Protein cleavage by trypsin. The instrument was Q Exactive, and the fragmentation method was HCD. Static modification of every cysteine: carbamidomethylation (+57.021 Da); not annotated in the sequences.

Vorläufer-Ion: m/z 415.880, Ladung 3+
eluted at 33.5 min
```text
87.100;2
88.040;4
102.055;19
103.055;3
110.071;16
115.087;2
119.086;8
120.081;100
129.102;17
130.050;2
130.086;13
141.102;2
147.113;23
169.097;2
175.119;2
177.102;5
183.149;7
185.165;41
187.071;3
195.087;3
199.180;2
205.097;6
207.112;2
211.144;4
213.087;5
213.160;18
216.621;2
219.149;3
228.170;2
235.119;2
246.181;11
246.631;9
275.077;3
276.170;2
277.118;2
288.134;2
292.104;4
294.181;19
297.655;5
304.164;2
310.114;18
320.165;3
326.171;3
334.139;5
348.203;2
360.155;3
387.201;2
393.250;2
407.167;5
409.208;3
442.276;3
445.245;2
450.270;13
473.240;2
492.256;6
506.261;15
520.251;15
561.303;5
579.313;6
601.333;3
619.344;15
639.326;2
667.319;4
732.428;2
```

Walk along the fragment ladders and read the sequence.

The precursor sits at m/z 415.880 with charge 3+, so the neutral mass is 1244.618 Da.

y series, read from the C-terminus, starting from water plus a proton (19.018):
y1 147.113: +128.095 = K
y2 246.181: +99.068 = V
y3 393.250: +147.069 = F
y4 450.270: +57.020 = G
y5 579.313: +129.043 = E
Last y ion to whole peptide (MH+): 666.31 = residues left unassigned

Beginning at a proton (1.007), read the b ions from the N-terminus:
b? 310.114: +309.107 = residues left unassigned
b? 407.167: +97.053 = P
b? 520.251: +113.084 = L/I
b? 667.319: +147.068 = F

These steps get as far as {309.107}PLFEGFVK, leaving the gaps open. Mass does not tell L from I, so L stands for either.

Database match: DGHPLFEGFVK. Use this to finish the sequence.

Gap 309.107 -> DGH (309.107)
The whole peptide comes to 1244.619 Da, against 1244.618 measured.

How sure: 99%
Fragment assignments: 147.113 y1 | 246.181 y2 | 393.250 y3 | 450.270 y4 | 579.313 y5 | 310.114 b3 | 407.167 b4 | 520.251 b5 | 667.319 b6 | 129.102 y1-18 | 130.086 y1-17 | 228.170 y2-18 | 561.303 y5-18 | 292.104 b3-18 | 88.040 a1 | 492.256 a5 | 639.326 a6 | 177.102 internal GF-28 | 183.149 internal PL-28 | 187.071 internal EG | 195.087 internal GH | 205.097 internal GF | 211.144 internal PL | 235.119 internal HP | 277.118 internal FE | 304.164 internal GFV | 334.139 internal FEG | 348.203 internal HPL | 102.055 imm(E) | 110.071 imm(H) | 120.081 imm(F)
Probable co-eluting peptide: VILPDFK, 2+, precursor 416.25. Ions: 213.160 b2 | 294.181 y2 | 409.208 y3 | 506.261 y4 | 619.344 y5 | 732.428 y6